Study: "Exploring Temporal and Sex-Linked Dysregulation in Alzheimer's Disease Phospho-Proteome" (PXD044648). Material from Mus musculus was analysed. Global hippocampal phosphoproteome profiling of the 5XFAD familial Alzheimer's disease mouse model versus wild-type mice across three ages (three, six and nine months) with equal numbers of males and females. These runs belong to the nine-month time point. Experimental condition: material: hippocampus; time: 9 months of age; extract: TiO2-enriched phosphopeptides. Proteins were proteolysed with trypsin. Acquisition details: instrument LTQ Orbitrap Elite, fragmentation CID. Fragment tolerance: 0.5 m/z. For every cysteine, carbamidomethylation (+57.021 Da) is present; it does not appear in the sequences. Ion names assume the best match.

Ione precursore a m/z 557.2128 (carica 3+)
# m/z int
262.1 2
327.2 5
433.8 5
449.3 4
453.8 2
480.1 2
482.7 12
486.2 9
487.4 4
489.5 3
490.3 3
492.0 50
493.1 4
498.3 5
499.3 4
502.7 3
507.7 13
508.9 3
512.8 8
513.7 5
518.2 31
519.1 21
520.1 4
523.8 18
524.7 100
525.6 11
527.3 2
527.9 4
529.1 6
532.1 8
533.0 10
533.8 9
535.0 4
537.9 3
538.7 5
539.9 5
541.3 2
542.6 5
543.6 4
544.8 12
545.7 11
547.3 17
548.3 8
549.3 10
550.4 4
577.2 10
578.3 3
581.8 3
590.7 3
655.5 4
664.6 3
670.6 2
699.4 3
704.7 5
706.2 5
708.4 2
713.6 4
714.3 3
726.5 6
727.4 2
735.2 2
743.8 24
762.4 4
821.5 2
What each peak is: 262.1 y2 +DK, 490.3 y4 +EV, 577.2 y5 +S, 821.5 y7 +DE, 482.7 b7++, 547.3 b8++ +E, 433.8 b7-H3PO4++, 498.3 b8-H3PO4++, 524.7 precursor-H3PO4+++, 578.3 y5 isotope
Putative IDs:
#1 DKKES[Phospho]T[Phospho]DESEVDK	99%
Mods: phosphorylation on S5 and phosphorylation on T6
Error: -0.2 ppm
Intensity explained: 29%
Protein: Leucine-rich repeat-containing protein 7 (Lrrc7, Q80TE7)
Location: 662-674
Neutral mass: 1668.617 Da